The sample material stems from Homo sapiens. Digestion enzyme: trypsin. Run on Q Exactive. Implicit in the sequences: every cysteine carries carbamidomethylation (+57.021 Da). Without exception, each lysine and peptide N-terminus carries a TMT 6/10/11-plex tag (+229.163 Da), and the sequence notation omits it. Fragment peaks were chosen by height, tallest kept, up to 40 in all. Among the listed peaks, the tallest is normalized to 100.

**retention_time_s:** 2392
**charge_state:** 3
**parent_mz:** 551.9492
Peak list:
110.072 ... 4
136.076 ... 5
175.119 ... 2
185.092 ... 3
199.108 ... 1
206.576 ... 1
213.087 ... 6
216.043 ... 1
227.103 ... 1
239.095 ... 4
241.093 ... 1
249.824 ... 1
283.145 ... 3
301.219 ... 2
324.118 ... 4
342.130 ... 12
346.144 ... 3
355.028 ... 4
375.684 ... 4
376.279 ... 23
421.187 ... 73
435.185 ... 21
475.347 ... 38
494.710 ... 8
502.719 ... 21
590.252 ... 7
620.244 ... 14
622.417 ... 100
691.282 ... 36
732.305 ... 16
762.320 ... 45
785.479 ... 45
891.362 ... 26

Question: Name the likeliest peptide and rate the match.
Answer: VY(+79.97)CHYFVK
Reliability: 0.95
Not ruled out: none

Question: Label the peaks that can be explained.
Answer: [(622.417, "y3"), (785.479, "y4"), (475.347, "y2"), (376.279, "y1"), (435.185, "b4²⁺"), (732.305, "b3"), (590.252, "b6²⁺"), (136.076, "imm Y"), (110.072, "imm H"), (216.043, "imm Y(ph)")]

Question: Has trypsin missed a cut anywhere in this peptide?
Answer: None.

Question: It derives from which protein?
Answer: Large ribosomal subunit protein uL22m (MRPL22, Q9NWU5), residues 164 to 171.

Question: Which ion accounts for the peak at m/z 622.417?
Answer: m/z 622.417, ion y3, the last 3 residues (FVK), charge 1+.

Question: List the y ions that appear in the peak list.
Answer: y1, y2, y3 and y4.